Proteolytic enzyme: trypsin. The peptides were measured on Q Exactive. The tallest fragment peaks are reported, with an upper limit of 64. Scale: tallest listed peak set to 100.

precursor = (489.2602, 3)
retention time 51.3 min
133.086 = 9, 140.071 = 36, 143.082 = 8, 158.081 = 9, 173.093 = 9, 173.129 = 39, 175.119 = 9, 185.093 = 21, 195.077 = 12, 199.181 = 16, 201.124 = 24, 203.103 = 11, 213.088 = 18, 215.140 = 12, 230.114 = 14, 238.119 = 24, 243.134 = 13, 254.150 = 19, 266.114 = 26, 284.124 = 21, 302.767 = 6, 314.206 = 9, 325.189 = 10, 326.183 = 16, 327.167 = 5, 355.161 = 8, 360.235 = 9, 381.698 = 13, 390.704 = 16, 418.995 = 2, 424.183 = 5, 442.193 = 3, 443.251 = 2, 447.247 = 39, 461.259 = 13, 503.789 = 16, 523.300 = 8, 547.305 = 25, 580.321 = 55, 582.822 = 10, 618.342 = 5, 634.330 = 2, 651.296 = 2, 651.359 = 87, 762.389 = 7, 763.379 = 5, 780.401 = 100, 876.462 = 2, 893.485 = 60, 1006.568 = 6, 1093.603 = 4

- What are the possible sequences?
  ETAASLLQ[+0.9840]AGYKGR 99%

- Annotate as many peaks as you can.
  int AA (143.082); int TA (173.093); int SL-CO (173.129); y1 (175.119); int SL (201.124); a2 (203.103); b2-H2O (213.088); int LQ[+0.9840]-CO (215.140); int AAS (230.114); int LQ[+0.9840] (243.134); b3-H2O (284.124); int SLL (314.206); y6 2+ (326.183); b4-H2O (355.161); y3 (360.235); y7 2+ (390.704); b5-H2O (442.193); int SLLQ[+0.9840] (443.251); y8 2+ (447.247); y9 2+ (503.789); y4 (523.300); y10 2+ (547.305); y5 (580.321); y11 2+ (582.822); y12 2+ (618.342); y6-NH3 (634.330); y6 (651.359); y7-NH3 (763.379); y7 (780.401); y8-NH3 (876.462); y8 (893.485); y9 (1006.568); y10 (1093.603)

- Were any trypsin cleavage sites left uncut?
  Total missed: 1 (after K12).